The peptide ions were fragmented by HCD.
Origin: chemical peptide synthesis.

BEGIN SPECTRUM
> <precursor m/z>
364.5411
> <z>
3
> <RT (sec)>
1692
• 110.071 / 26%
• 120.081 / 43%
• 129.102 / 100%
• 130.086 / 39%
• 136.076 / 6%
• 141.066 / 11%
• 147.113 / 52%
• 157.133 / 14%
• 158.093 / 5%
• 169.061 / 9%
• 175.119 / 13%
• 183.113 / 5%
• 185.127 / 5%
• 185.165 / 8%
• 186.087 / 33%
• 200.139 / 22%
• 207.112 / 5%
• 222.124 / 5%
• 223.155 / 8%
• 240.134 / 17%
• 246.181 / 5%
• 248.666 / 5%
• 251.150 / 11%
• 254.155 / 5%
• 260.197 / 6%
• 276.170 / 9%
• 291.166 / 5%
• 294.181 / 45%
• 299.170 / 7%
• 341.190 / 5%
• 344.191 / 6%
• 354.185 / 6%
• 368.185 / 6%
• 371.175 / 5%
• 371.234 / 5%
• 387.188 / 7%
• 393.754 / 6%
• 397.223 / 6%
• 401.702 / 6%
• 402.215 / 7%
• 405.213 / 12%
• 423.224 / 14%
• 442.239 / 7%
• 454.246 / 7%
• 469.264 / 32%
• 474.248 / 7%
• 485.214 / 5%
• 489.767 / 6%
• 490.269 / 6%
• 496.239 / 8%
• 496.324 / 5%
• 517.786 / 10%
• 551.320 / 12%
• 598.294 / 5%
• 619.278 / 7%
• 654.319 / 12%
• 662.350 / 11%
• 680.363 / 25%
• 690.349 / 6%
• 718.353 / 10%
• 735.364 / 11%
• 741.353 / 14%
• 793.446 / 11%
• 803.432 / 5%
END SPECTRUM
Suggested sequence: LANIEKEFK (almost certain)
Formula: C50H82N12O15
Theoretical neutral mass: 1090.6023 Da
Error: -0.7 ppm
Measured neutral mass: 1090.601 Da
Fragment ions: 147.113 y1, 294.181 y2, 423.224 y3, 551.320 y4, 680.363 y5, 793.446 y6, 397.223 y6++, 454.246 y7++, 489.767 y8++, 185.127 b2, 299.170 b3, 129.102 y1-H2O, 130.086 y1-NH3, 276.170 y2-H2O, 405.213 y3-H2O, 662.350 y5-H2O, 157.133 a2, 387.188 internal EKE, 120.081 imm. F, 490.269 y8++ M+1